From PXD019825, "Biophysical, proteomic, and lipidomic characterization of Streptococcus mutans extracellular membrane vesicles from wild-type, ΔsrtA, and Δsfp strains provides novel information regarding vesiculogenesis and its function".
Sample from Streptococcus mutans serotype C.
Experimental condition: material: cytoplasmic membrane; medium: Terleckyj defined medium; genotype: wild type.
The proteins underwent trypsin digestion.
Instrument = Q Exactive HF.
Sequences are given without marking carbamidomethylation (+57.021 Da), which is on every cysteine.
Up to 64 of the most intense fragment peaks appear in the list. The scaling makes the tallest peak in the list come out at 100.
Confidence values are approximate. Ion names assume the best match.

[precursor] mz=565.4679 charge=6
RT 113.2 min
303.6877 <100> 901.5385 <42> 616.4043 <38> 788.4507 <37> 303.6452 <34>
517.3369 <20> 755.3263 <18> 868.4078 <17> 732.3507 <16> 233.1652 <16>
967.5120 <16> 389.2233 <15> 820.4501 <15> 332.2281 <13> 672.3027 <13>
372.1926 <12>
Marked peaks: y3 (332.2281), y7 (788.4507), y8 (901.5385), b3 (389.2233), b3-17 (372.1926)
Match: QIFLASDPDREGEAISWHLAHILDLDLKGK (60%)
Precursor neutral mass: 3386.764 Da